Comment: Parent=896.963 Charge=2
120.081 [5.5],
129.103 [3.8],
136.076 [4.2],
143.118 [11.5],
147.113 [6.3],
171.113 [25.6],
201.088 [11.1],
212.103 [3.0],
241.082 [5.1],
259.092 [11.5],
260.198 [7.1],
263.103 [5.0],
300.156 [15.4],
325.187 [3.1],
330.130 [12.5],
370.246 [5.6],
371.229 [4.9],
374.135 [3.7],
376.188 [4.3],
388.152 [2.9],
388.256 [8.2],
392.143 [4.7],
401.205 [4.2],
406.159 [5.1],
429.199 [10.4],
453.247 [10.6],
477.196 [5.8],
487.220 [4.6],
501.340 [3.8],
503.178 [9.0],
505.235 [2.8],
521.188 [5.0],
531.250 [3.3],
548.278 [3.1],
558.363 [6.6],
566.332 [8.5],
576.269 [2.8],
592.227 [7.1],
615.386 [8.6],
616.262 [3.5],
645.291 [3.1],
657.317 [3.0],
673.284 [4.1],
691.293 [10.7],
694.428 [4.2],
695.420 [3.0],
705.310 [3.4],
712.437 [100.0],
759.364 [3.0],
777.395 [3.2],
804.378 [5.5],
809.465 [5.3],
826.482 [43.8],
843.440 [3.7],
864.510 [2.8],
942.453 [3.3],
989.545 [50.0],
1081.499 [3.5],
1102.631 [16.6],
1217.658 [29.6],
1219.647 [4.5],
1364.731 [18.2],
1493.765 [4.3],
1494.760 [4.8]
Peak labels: {"120.081": "immonium F", "129.103": "y1-H2O", "136.076": "immonium Y", "143.118": "a2", "147.113": "y1", "171.113": "b2", "201.088": "int(AE)", "212.103": "int(NP)", "241.082": "int(EE-H2O)", "259.092": "int(EE)", "260.198": "y2", "263.103": "int(FD)", "300.156": "b3", "325.187": "int(PGGL)", "330.130": "int(AEE)", "370.246": "y3-H2O", "371.229": "y3-NH3", "376.188": "int(FDL)", "388.152": "int(EEF-H2O)", "388.256": "y3", "401.205": "a4", "406.159": "int(EEF)", "429.199": "b4", "453.247": "int(PGGLQ)", "477.196": "int(AEEF)", "501.340": "y4", "505.235": "int(EFDL)", "521.188": "int(EEFD)", "548.278": "a5", "558.363": "y5", "566.332": "int(PGGLQL)", "576.269": "b5", "615.386": "y6", "673.284": "b6-H2O", "691.293": "b6", "712.437": "y7", "804.378": "b7", "826.482": "y8", "989.545": "y9", "1102.631": "y10", "1217.658": "y11", "1364.731": "y12", "1493.765": "y13", "1494.760": "y13 iso1"}
Interpretation: VAEEFDLYNPGGLQLK (very strong, 99%)
Monoisotopic mass: 1791.9043 Da
Protein match: Amphoterin-induced protein 3 (AMIGO3, Q86WK7)
Residues: 472-487
Neutral mass: 1791.911 Da

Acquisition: The sample analysed here came from Homo sapiens. Which fragmentation method? HCD.